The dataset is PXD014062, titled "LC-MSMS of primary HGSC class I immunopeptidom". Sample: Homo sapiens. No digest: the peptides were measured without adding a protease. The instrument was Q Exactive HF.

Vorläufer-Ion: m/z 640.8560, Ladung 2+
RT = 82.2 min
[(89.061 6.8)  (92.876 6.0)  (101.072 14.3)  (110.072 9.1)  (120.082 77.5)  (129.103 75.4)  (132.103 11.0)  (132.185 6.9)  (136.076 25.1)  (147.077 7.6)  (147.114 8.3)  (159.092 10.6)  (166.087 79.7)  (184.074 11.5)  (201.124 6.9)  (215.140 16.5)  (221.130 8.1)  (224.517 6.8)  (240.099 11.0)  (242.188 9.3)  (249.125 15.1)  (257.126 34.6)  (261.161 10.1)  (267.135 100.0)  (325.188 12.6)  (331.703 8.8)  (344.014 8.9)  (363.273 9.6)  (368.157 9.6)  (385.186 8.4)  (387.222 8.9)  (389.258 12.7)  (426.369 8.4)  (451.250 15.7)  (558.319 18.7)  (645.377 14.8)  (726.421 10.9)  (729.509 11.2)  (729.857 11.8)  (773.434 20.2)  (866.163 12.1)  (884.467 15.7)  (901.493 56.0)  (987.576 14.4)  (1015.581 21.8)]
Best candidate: KLFQQQQLTF
Match probability: 99%
Runners-up: none
Modified residues: none | Formula: C60H93N15O16 | Calculated mass: 1279.6925 Da | Share of listed intensity explained: 60% | Bonds covered: 7 of 9 | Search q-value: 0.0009 | Protein match: Sperm acrosome-associated protein 9 (SPACA9, Q96E40) | Location: 16-25 | Neutral mass: 1279.697 Da | Order not fixed by the main ion series: K1-L2
Fragment ions: y1 = 166.087, y2 = 267.135, b2 = 242.188, b3 = 389.258, b5 = 645.377, b6 = 773.434, b6²⁺ = 387.222, b7 = 901.493, b7²⁺ = 451.250, b9²⁺ = 558.319, y2-H2O = 249.125, b7-NH3 = 884.467, LT internal = 215.140, QQ internal = 257.126, LF internal = 261.161, QQQ internal = 385.186, imm. Q = 101.072, imm. F = 120.082